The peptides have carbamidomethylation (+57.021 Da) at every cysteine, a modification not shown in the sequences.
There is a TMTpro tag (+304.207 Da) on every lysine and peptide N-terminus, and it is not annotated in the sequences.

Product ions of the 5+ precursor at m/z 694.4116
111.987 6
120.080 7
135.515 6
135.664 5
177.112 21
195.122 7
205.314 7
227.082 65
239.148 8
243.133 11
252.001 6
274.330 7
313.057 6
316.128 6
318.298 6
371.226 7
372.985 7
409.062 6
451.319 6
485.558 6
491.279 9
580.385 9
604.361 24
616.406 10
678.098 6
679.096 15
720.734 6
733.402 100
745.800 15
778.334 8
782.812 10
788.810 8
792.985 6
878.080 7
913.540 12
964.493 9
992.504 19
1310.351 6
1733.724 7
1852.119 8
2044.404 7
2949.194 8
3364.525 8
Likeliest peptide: ADLEMQIESLKEELAYLKK
Probability correct: 90%
Chemical formula: C132[13C]28H267N27[15N]8O45S
Calculated mass: 3467.0103 Da
Explained intensity: 33%
Bonds covered: 6 of 18
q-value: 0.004
Stretches of unproven order: A1-D2, M5-Q6, I7-A15, Y16-K18
Assignments: 451.319 is y1 | 580.385 is y4^2 | 491.279 is b2 | 604.361 is b3 | 733.402 is b4 | 992.504 is b6 | 792.985 is y8-NH3^2

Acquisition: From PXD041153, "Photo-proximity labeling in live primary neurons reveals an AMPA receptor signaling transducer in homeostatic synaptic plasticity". The sample derives from Rattus norvegicus. Experimental condition: material: primary neurons. The peptides result from digestion with trypsin. MS/MS acquired on Orbitrap Exploris 480. Fragment m/z values are singly charged equivalents where a charge could be assigned, and as recorded otherwise.